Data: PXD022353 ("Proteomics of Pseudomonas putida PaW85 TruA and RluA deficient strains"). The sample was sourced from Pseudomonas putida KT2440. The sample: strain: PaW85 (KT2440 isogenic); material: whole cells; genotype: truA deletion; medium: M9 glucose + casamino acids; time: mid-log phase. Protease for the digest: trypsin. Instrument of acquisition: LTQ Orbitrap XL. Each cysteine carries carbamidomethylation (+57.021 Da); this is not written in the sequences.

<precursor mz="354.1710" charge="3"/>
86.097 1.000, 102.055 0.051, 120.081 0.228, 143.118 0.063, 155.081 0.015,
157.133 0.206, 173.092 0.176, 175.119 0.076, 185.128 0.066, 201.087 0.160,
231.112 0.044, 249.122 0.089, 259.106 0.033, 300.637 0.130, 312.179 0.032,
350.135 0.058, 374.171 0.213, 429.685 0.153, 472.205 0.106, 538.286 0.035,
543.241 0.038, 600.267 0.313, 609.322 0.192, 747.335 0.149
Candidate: LAEFGACHR - 99%
Modifications: only the fixed ones
Molecular formula: C45H69N15O13S
Calculated mass: 1059.4920 Da
Precursor error: -0.8 ppm
Intensity explained: 85%
Bonds covered: 7 of 8
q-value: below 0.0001
Source protein: Threonine--tRNA ligase (thrS, Q88K27)
Position in protein: 354-362
Precursor neutral mass: 1059.491 Da
Order not fixed by the main ion series: L1-A2
Fragment matches: 175.119 y1 +R, 312.179 y2 +H, 472.205 y3 +C, 543.241 y4 +A, 600.267 y5 +G, 300.637 y5²⁺, 747.335 y6 +F, 374.171 y6²⁺, 185.128 b2 +LA, 429.685 y7-H2O²⁺, 157.133 a2, 173.092 AE-CO internal, 201.087 AE internal, 86.097 Imm-L/I, 102.055 Imm-E, 120.081 Imm-F